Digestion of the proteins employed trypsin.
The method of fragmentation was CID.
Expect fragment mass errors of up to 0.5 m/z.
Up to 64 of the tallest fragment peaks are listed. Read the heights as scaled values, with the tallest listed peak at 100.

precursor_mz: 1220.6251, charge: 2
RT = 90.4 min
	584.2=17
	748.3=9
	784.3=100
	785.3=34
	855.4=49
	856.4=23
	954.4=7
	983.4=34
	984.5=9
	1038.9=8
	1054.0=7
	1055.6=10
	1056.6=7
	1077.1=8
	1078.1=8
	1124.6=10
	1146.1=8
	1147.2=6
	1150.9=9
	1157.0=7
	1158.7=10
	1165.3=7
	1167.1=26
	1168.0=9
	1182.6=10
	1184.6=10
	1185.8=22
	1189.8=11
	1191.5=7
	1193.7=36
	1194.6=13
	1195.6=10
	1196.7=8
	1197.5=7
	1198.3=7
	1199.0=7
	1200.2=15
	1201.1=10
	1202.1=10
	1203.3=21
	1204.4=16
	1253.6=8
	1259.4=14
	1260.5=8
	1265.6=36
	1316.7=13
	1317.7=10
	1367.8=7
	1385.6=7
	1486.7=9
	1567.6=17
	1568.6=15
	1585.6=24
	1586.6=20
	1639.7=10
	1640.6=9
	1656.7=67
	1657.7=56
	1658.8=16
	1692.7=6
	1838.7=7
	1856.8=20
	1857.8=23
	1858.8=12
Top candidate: (cam)-ALNVEPDGTGLTC(cam)SLAPNILSQL, probability 0.25; (cam)-ALNVEPDGTGLTC(cam)SLAPNIISQL, probability 0.10
Fragment annotation under the best match: {"784.3": "y7", "1656.7": "b16", "1657.7": "b16 13C", "855.4": "y8", "785.3": "y7 13C", "983.4": "a10", "1585.6": "b15", "1857.8": "y18 13C", "856.4": "y8 13C", "1586.6": "b15 13C", "1856.8": "y18", "584.2": "b5", "1567.6": "b15-H2O", "1316.7": "y12", "1317.7": "y12 13C", "1639.7": "b16-NH3", "1055.6": "y10", "1124.6": "b11", "1640.6": "b16-NH3 13C", "1486.7": "y14", "1056.6": "y10 13C", "954.4": "b9", "1385.6": "b13"}